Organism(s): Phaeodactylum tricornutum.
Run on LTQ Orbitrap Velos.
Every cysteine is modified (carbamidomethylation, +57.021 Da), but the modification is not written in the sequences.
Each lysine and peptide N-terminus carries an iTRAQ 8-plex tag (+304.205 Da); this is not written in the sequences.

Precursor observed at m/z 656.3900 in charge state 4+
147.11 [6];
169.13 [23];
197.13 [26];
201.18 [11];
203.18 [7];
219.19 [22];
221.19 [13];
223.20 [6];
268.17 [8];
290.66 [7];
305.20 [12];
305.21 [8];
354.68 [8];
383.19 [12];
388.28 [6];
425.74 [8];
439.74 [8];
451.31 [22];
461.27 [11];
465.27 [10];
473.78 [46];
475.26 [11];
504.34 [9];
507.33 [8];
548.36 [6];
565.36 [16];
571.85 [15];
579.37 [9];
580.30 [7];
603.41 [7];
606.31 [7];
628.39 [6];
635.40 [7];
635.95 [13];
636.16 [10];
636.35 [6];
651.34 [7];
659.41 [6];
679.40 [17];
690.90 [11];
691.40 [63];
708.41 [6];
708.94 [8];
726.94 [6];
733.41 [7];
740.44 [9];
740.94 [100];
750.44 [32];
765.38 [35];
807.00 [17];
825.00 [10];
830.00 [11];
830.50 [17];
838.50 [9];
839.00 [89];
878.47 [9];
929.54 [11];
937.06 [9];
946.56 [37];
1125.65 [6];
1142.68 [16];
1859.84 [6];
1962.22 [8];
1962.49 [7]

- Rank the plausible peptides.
  M(ox)GAAGGIAKVPVPVANNK
ID confidence: 99%

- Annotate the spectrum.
  - 169.13: internal VP-CO
- 197.13: internal VP
- 268.17: internal PVA
- 305.21: whole tag
- 451.31: y1
- 465.27: y6-NH3++
- 473.78: y6++
- 504.34: internal AK
- 565.36: y2
- 580.30: b3
- 603.41: internal AKV
- 651.34: b4
- 679.40: y3
- 691.40: b9++
- 733.41: y4-NH3
- 740.94: b10++
- 750.44: y4
- 765.38: b6
- 830.00: b12-H2O++
- 830.50: b12-H2O++ isotope
- 839.00: b12++
- 878.47: b7
- 929.54: y6-NH3
- 937.06: b14++
- 946.56: y6
- 1125.65: y8-NH3
- 1142.68: y8

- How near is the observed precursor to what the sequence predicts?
  Against the calculated m/z of 656.3937, the error is -5.6 ppm.

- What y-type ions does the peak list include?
  y1, y2, y3, y4, y6 and y8.

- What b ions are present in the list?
  b3, b4, b6, b7, b9, b10, b12 and b14.

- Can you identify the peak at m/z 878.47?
  Assignment for m/z 878.47: b7, i.e. the first 7 residues (MGAAGGI), charge 1+.